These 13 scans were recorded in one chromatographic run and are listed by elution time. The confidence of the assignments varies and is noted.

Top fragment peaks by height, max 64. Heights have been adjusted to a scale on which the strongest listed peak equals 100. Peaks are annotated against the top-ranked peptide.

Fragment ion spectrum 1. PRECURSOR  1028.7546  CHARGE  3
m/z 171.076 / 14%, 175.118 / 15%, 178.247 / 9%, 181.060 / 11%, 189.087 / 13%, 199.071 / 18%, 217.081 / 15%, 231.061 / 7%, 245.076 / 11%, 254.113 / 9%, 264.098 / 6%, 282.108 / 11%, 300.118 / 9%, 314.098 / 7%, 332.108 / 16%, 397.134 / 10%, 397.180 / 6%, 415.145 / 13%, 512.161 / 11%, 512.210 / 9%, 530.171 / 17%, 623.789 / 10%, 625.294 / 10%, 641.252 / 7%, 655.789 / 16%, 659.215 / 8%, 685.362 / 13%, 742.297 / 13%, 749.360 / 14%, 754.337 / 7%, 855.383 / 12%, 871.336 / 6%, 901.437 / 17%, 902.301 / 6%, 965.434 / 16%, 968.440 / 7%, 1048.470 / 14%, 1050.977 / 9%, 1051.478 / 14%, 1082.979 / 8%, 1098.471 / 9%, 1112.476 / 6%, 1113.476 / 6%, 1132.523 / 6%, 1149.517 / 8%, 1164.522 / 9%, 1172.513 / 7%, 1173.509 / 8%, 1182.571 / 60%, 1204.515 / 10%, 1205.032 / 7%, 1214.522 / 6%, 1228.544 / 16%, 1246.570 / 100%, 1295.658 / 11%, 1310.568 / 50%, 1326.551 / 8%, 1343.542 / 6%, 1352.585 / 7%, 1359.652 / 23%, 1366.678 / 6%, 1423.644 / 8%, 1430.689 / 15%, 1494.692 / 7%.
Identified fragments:
* 175.118 = y1
* 1310.568 = y11
* 655.789 = y11++
* 1423.644 = y12
* 1494.692 = y13
* 1082.979 = y19++
* 1204.515 = y21++
* 1326.551 = y23++
* 217.081 = b2
* 199.071 = b2-H2O
* 300.118 = b3-H2O
* 415.145 = b4-H2O
* 530.171 = b5-H2O
* 659.215 = b6-H2O
* 902.301 = b8-H2O
* 189.087 = a2
* 314.098 = int. TDD-H2O
* 332.108 = int. TDD
* 397.180 = int. TSHA
Likeliest peptide: ESTDDENETEDTSHALPAMS[Phospho]EGQILER, probability 0.80

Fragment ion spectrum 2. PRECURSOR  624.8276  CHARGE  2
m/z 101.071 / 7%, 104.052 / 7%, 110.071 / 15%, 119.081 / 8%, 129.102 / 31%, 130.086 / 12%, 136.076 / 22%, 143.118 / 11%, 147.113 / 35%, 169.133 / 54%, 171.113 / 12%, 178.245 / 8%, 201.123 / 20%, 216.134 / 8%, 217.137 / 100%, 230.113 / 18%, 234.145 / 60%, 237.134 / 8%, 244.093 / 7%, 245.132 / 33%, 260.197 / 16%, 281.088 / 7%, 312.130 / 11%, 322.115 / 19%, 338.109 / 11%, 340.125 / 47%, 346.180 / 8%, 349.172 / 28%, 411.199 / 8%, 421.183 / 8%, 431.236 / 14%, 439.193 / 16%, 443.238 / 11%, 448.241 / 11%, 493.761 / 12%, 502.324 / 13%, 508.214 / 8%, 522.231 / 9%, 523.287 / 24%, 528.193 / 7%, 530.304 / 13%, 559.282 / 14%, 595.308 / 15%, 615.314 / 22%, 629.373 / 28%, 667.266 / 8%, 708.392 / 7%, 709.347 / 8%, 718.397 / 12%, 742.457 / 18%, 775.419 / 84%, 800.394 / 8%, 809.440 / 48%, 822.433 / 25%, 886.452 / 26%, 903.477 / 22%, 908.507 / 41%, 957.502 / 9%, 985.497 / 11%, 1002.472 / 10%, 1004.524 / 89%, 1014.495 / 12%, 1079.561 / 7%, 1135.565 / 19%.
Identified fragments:
* 147.113 = y1
* 260.197 = y2
* 502.324 = y4
* 718.397 = y6
* 775.419 = y7
* 903.477 = y8
* 1004.524 = y9
* 1135.565 = y10
* 245.132 = b2
* 346.180 = b3
* 129.102 = y1-H2O
* 130.086 = y1-NH3
* 886.452 = y8-NH3
* 443.238 = y8-H2O++
* 493.761 = y9-H2O++
* 559.282 = y10-H2O++
* 217.137 = a2
* 101.071 = imm. Q
* 104.052 = imm. M
Likeliest peptide: IMTQGTDE[Methyl]VIK, probability 0.85
Mods: methylation on E8
Elemental formula: C53H93N13O19S
Backbone bonds with an ion: 8 of 10
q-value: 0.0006

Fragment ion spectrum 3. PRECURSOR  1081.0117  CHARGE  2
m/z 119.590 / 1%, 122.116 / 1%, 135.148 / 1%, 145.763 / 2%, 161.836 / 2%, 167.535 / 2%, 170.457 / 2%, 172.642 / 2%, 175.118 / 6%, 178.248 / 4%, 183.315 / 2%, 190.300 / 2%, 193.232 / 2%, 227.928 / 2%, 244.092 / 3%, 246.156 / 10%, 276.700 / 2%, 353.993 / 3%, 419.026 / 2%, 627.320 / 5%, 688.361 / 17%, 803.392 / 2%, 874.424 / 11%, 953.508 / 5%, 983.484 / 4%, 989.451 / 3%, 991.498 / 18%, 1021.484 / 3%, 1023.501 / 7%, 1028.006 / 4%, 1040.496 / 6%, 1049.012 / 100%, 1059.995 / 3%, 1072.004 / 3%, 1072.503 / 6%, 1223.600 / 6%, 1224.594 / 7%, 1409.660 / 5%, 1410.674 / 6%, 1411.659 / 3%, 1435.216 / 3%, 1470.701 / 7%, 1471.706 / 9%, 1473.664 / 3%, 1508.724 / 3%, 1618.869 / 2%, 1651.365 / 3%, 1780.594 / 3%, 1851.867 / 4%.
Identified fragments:
* 175.118 = y1
* 246.156 = y2
* 688.361 = y6
* 803.392 = y7
* 874.424 = y8
* 989.451 = y9
* 1023.501 = y18++
* 244.092 = b2
* 627.320 = b5
* 1473.664 = b13
* 1470.701 = y14-CH4SO
* 991.498 = y18-CH4SO++
* 1223.600 = b11-CH4SO
* 1409.660 = b13-CH4SO
* 1508.724 = b14-CH4SO
* 1851.867 = b17-CH4SO
* 1049.012 = p-CH4SO++
* 1072.004 = p-H2O++
* 1072.503 = p-NH3++
* 1224.594 = b11-CH4SO isotope
* 1410.674 = b13-CH4SO isotope
* 1471.706 = y14-CH4SO isotope
Likeliest peptide: DQQVRPSM[Oxidation]ITDADVE[Methyl]AEAR, probability 0.45; DQQVRPSM[Oxidation]ITDADVEAE[Methyl]AR, probability 0.45
Localization is not certain.

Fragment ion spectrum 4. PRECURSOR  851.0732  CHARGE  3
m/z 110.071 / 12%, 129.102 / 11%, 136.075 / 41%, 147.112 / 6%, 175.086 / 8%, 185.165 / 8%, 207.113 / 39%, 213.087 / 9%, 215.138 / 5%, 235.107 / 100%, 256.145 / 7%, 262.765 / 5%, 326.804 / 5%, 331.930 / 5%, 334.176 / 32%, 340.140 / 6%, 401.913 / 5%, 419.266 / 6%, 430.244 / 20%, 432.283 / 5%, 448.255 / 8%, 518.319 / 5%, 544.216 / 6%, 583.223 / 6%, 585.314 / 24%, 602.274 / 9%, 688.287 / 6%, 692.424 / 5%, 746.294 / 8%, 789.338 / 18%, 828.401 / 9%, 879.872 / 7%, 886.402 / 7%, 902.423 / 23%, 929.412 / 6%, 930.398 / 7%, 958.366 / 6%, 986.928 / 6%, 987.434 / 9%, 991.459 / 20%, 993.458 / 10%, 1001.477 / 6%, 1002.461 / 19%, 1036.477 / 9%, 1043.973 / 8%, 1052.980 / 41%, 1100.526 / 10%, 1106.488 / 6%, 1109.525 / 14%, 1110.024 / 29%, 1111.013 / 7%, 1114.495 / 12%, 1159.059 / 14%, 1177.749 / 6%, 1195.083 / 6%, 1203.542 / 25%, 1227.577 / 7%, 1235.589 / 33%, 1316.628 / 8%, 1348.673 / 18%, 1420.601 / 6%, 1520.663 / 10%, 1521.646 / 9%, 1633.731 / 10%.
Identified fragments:
* 147.112 = y1
* 448.255 = y3
* 585.314 = y4
* 828.401 = y7
* 991.459 = y8
* 1106.488 = y9
* 1203.542 = y10
* 602.274 = y10++
* 1316.628 = y11
* 1002.461 = y17++
* 1052.980 = y18++
* 1109.525 = y19++
* 1159.059 = y20++
* 235.107 = b2
* 334.176 = b3
* 1235.589 = b11
* 1348.673 = b12
* 129.102 = y1-H2O
* 430.244 = y3-H2O
* 993.458 = y17-H2O++
* 1100.526 = y19-H2O++
* 1043.973 = b19-NH3++
* 207.113 = a2
* 213.087 = int. PD
* 215.138 = int. IT
* 340.140 = int. HW[Oxidation]
* 110.071 = imm. H
* 136.075 = imm. Y
* 1110.024 = y19++ isotope
Likeliest peptide: YAVITSVDRDDLPDYGADHW[Oxidation]VK, probability 0.70

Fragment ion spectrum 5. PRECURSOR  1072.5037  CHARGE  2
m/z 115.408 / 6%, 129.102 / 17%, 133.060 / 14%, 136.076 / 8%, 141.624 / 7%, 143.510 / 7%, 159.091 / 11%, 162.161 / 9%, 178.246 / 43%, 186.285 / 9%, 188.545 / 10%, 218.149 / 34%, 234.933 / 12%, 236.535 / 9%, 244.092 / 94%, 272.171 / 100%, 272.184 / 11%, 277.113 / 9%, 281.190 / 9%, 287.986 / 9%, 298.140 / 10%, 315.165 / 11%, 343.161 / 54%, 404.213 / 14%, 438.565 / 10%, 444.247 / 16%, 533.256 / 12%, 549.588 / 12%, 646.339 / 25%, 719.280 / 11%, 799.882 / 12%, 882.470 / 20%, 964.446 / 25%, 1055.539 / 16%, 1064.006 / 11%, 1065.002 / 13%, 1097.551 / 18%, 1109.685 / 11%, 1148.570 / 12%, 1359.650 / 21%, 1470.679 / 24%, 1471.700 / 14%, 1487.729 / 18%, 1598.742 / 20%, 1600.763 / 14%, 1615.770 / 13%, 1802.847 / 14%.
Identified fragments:
* 218.149 = y2
* 404.213 = y4
* 533.256 = y5
* 646.339 = y6
* 882.470 = y8
* 1097.551 = y10
* 1359.650 = y12
* 1615.770 = y14
* 244.092 = b2
* 343.161 = b3
* 129.102 = y1-H2O
* 1470.679 = y13-NH3
* 1598.742 = y14-NH3
* 799.882 = y14-NH3++
* 315.165 = a3
* 159.091 = imm. W
Likeliest peptide: DQVWQQM[Dioxidation]VTNHVLEADAK, probability 0.85
Mods: dioxidation on M7
Elemental formula: C91H142N26O32S
Backbone bonds with an ion: 10 of 17
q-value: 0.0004

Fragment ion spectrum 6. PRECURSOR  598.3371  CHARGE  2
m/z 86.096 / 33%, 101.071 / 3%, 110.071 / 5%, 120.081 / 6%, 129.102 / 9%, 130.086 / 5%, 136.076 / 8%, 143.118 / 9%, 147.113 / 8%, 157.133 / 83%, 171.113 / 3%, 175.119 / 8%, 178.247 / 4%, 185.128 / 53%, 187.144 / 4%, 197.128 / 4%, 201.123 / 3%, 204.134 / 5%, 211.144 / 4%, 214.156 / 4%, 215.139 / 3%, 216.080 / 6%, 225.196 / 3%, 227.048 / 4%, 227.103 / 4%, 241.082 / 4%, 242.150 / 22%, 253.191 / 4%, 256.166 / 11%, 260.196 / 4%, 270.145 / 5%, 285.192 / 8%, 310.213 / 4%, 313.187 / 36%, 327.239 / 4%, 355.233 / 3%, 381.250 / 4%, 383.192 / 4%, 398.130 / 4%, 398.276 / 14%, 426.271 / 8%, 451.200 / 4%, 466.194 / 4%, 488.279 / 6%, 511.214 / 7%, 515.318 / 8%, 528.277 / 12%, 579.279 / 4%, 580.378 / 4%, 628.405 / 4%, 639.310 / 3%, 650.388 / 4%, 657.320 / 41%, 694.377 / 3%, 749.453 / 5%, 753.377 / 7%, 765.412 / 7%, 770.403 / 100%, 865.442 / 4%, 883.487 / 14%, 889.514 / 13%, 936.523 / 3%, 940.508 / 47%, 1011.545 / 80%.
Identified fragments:
* 147.113 = y1
* 260.196 = y2
* 528.277 = y5
* 657.320 = y6
* 770.403 = y7
* 883.487 = y8
* 940.508 = y9
* 1011.545 = y10
* 185.128 = b2
* 256.166 = b3
* 313.187 = b4
* 426.271 = b5
* 765.412 = b8
* 129.102 = y1-H2O
* 130.086 = y1-NH3
* 639.310 = y6-H2O
* 753.377 = y7-NH3
* 650.388 = b7-H2O
* 157.133 = a2
* 285.192 = a4
* 398.276 = a5
* 143.118 = int. GI-CO
* 171.113 = int. GI
* 242.150 = int. IAG
* 355.233 = int. IAGI
* 398.130 = int. EN[Ammonia-loss]GN
* 86.096 = imm. L/I
Likeliest peptide: AIAGILEN[Ammonia-loss]GNLK, probability 0.45; AIAGILENGN[Ammonia-loss]LK, probability 0.25
Localization is not certain.

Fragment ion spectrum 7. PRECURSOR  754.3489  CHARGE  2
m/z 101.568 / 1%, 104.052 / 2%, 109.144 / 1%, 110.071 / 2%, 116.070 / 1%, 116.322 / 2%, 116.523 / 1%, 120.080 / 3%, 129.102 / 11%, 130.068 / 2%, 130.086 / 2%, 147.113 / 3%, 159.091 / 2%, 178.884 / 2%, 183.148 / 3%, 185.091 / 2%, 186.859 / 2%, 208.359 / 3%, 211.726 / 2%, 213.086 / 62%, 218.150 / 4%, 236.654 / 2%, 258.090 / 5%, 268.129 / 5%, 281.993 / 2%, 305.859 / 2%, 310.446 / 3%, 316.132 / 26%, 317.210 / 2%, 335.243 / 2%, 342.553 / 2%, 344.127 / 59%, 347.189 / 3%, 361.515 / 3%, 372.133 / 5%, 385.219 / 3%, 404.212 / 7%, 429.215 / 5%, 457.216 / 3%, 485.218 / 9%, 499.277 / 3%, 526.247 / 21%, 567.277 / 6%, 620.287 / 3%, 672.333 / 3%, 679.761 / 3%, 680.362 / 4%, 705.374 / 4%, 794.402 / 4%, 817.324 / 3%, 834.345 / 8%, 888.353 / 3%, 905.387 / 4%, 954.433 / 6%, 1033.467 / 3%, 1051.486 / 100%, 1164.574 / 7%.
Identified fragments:
* 147.113 = y1
* 218.150 = y2
* 347.189 = y3
* 404.212 = y4
* 567.277 = y5
* 680.362 = y6
* 794.402 = y7
* 954.433 = y8
* 1051.486 = y9
* 526.247 = y9++
* 1164.574 = y10
* 213.086 = b2
* 344.127 = b3
* 129.102 = y1-H2O
* 130.086 = y1-NH3
* 1033.467 = y9-H2O
* 185.091 = a2
* 316.132 = a3
* 258.090 = int. PC[Carbamidomethyl]
* 372.133 = int. PC[Carbamidomethyl]N
* 485.218 = int. IPC[Carbamidomethyl]N
* 104.052 = imm. M
Likeliest peptide: [Delta:H(2)C(2)]-EGMIPC[Carbamidomethyl]NLYGEAK, probability 0.90
Mods: an acetaldehyde adduct on the N-terminus and carbamidomethylation on C6
Backbone bonds with an ion: 11 of 12
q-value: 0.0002
Protein match: Large ribosomal subunit protein bL25 (rplY, A0A2M8TU77)
Residues: 25-37
Taxon: Prevotella intermedia

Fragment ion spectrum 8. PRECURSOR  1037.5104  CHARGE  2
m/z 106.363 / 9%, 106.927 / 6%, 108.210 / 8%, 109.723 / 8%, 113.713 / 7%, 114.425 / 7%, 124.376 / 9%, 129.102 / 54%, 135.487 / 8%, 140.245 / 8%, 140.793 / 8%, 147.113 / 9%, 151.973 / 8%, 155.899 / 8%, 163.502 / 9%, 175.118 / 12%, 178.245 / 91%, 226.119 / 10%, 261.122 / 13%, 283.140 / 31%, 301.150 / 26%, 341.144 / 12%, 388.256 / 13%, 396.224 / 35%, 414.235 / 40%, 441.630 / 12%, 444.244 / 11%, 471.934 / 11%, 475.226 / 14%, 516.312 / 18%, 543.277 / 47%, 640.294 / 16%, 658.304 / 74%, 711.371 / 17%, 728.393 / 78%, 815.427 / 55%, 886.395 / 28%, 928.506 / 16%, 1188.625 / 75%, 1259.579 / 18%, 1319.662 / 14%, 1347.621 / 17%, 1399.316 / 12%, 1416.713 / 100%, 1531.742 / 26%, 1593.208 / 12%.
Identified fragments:
* 147.113 = y1
* 388.256 = y3
* 516.312 = y4
* 728.393 = y6
* 815.427 = y7
* 928.506 = y8
* 1188.625 = y10
* 1319.662 = y11
* 1416.713 = y12
* 1531.742 = y13
* 301.150 = b3
* 414.235 = b4
* 543.277 = b5
* 658.304 = b6
* 886.395 = b8
* 129.102 = y1-H2O
* 711.371 = y6-NH3
* 283.140 = b3-H2O
* 396.224 = b4-H2O
* 640.294 = b6-H2O
* 261.122 = int. PY
* 341.144 = int. PDQ
Likeliest peptide: N[Deamidated]GKLEDPMPYLSPDQLQK, probability 0.98
Mods: deamidation on N1
Elemental formula: C91H144N22O31S
Backbone bonds with an ion: 12 of 17
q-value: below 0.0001
Protein match: Uncharacterized protein (CUB97_09340, A0A2M8MB08)
Residues: 196-213
Taxon: Prevotella intermedia

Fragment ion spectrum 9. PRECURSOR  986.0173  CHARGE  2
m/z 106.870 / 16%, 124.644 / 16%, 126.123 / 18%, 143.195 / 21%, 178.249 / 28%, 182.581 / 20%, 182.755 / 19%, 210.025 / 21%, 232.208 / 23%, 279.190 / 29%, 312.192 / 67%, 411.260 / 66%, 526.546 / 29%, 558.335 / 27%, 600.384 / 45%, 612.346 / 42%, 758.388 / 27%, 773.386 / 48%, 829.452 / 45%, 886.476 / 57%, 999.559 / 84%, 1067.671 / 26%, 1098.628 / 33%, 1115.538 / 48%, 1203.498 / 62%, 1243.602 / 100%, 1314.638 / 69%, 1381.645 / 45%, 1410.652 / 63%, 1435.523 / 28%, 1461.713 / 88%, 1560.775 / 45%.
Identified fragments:
* 600.384 = y6
* 829.452 = y9
* 1115.538 = y12
* 1243.602 = y14
* 1314.638 = y15
* 1461.713 = y16
* 1560.775 = y17
* 312.192 = b3
* 411.260 = b4
Likeliest peptide: TPIVVFAGAGNN[Deamidated]GGDALAVAR, probability 0.85
Mods: deamidation on N12
Elemental formula: C86H139N25O28
Backbone bonds with an ion: 8 of 20

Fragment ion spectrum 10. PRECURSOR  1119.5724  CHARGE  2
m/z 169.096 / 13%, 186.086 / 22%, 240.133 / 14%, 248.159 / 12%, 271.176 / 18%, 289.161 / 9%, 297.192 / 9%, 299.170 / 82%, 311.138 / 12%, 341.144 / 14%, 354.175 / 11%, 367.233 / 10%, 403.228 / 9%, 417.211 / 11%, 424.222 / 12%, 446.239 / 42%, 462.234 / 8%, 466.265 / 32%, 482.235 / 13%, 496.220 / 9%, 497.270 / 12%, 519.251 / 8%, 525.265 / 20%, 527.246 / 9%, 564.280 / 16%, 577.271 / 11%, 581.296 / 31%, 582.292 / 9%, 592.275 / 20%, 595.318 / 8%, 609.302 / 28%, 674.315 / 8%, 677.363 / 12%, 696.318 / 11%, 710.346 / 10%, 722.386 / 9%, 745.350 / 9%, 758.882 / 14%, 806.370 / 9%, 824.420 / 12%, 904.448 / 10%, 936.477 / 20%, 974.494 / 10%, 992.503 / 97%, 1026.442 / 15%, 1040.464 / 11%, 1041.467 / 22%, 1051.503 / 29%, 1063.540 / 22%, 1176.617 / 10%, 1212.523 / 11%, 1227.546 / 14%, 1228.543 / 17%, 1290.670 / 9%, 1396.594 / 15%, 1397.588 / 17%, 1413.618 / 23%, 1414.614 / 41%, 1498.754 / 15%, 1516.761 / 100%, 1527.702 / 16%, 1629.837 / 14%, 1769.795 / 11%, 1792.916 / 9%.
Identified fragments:
* 248.159 = y2
* 466.265 = y4
* 581.296 = y5
* 696.318 = y6
* 824.420 = y7
* 992.503 = y9
* 1063.540 = y10
* 1176.617 = y11
* 1290.670 = y12
* 1516.761 = y14
* 758.882 = y14++
* 1629.837 = y15
* 1792.916 = y16
* 186.086 = b2
* 299.170 = b3
* 446.239 = b4
* 609.302 = b5
* 722.386 = b6
* 974.494 = y9-H2O
* 1498.754 = y14-H2O
* 592.275 = b5-NH3
* 271.176 = a3
* 169.096 = int. AP
* 240.133 = int. APA
* 297.192 = int. PAK
* 311.138 = int. FY
* 341.144 = int. PEN
* 424.222 = int. LFY
* 525.265 = int. PENLA
* 527.246 = int. PAKDN[Deamidated]
* 674.315 = int. PAKDN[Deamidated]F
Likeliest peptide: NALFYLPENLAPAKDN[Deamidated]FATK, probability 0.99
Mods: deamidation on N16
Elemental formula: C104H156N24O31
Backbone bonds with an ion: 14 of 19
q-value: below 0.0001

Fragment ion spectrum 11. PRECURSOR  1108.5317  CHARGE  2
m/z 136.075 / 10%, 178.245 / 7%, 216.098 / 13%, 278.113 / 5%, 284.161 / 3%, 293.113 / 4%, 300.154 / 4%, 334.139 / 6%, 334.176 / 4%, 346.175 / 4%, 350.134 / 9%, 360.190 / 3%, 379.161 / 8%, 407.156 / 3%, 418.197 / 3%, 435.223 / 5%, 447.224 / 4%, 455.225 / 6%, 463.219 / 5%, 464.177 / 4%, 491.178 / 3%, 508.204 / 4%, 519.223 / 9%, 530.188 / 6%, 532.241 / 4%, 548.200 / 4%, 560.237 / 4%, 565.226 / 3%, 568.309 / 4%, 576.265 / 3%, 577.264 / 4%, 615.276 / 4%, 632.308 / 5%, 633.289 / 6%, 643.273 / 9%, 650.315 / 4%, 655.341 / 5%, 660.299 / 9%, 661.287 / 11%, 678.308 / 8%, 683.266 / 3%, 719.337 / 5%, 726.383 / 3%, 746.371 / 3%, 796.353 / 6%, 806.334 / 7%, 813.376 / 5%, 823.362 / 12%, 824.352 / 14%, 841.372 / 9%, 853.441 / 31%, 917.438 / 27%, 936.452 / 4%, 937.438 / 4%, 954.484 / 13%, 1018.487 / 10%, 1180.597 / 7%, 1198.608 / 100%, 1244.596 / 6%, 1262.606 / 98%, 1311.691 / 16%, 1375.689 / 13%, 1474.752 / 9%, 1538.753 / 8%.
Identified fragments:
* 519.223 = y5
* 632.308 = y6
* 719.337 = y7
* 917.438 = y9
* 1018.487 = y10
* 1262.606 = y12
* 1375.689 = y13
* 1538.753 = y14
* 216.098 = b2
* 379.161 = b3
* 508.204 = b4
* 565.226 = b5
* 678.308 = b6
* 841.372 = b7
* 455.225 = y5-CH4SO
* 568.309 = y6-CH4SO
* 615.276 = y6-NH3
* 655.341 = y7-CH4SO
* 853.441 = y9-CH4SO
* 954.484 = y10-CH4SO
* 1198.608 = y12-CH4SO
* 1244.596 = y12-H2O
* 1311.691 = y13-CH4SO
* 1474.752 = y14-CH4SO
* 491.178 = b4-NH3
* 548.200 = b5-NH3
* 660.299 = b6-H2O
* 661.287 = b6-NH3
* 823.362 = b7-H2O
* 824.352 = b7-NH3
* 936.452 = b8-H2O
* 650.315 = a6
* 813.376 = a7
* 278.113 = int. NY
* 293.113 = int. YE
* 300.154 = int. EGL
* 334.176 = int. GLY
* 346.175 = int. PFT
* 350.134 = int. YEG
* 407.156 = int. NYE
* 447.224 = int. FTPT
* 463.219 = int. YEGL
* 464.177 = int. NYEG
* 643.273 = int. PTSIM[Oxidation]D[Dehydrated]
* 136.075 = imm. Y
Likeliest peptide: TNYEGLYIPFTPTSIM[Oxidation]D[Dehydrated]GAK, probability 0.85
Mods: oxidation on M16 and dehydration on D17
Elemental formula: C101H150N22O32S
Backbone bonds with an ion: 12 of 19
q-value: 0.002

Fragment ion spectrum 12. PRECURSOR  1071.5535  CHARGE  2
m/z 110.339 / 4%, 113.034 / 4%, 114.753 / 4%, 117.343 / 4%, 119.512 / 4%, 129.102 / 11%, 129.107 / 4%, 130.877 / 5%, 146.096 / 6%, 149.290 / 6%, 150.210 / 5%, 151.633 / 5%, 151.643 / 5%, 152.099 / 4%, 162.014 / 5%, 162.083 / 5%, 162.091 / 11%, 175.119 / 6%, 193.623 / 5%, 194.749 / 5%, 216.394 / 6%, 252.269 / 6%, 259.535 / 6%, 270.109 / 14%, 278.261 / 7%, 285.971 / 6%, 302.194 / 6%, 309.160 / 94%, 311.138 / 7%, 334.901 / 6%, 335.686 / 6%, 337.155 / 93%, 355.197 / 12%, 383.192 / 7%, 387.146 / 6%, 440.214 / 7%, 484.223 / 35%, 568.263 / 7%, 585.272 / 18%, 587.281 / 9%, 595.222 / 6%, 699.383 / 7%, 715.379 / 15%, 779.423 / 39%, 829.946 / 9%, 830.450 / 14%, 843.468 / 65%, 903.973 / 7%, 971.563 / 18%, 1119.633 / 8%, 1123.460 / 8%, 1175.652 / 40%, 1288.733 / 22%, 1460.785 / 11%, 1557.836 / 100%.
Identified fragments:
* 175.119 = y1
* 843.468 = y8
* 971.563 = y9
* 1175.652 = y11
* 1288.733 = y12
* 1460.785 = y14
* 1557.836 = y15
* 779.423 = y15++
* 829.946 = y16++
* 337.155 = b2
* 484.223 = b3
* 585.272 = b4
* 146.096 = a1
* 309.160 = a2
* 270.109 = int. PGD
* 311.138 = int. YF
* 383.192 = int. PGDI
* 440.214 = int. PGDIG
* 587.281 = int. PGDIGF
* 830.450 = y16++ isotope
Likeliest peptide: [Delta:H(2)C(2)]-FYFTPGDIGFKPINTSVGR, probability 0.85
Mods: an acetaldehyde adduct on the N-terminus
Backbone bonds with an ion: 9 of 18
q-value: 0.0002

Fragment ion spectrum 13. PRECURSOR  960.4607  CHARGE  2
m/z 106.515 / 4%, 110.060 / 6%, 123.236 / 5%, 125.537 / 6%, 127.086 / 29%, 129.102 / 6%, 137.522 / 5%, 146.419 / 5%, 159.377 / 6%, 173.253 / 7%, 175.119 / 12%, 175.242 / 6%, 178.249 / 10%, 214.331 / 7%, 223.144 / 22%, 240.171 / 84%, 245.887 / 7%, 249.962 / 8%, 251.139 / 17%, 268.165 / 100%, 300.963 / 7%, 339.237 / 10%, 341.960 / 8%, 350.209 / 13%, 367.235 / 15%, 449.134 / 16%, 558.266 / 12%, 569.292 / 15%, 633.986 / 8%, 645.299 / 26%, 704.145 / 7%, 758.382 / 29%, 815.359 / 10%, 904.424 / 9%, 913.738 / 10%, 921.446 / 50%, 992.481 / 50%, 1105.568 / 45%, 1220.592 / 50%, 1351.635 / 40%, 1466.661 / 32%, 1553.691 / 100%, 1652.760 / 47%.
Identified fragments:
* 175.119 = y1
* 558.266 = y4
* 645.299 = y5
* 758.382 = y6
* 921.446 = y7
* 992.481 = y8
* 1105.568 = y9
* 1220.592 = y10
* 1351.635 = y11
* 1466.661 = y12
* 1553.691 = y13
* 1652.760 = y14
* 268.165 = b2
* 367.235 = b3
* 569.292 = b5
* 815.359 = b7
* 904.424 = y7-NH3
* 251.139 = b2-NH3
* 350.209 = b3-NH3
* 127.086 = a1
* 240.171 = a2
* 339.237 = a3
* 449.134 = int. SDMD
Likeliest peptide: [Delta:H(2)C(2)]-QLVSDMDLAYLSGYYR, probability 0.50

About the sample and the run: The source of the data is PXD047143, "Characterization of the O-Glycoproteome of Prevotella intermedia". Material from Prevotella intermedia ATCC 25611 = DSM 20706 was analysed. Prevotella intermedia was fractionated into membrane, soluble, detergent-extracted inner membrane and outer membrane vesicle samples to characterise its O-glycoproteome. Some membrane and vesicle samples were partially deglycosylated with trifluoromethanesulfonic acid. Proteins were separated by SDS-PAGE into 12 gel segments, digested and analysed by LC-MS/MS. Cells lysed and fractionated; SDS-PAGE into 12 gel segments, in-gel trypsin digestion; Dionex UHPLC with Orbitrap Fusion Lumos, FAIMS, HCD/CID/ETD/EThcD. Recorded for this sample: strain: ATCC 25611. The digest was prepared with trypsin. The instrument was Orbitrap Fusion Lumos.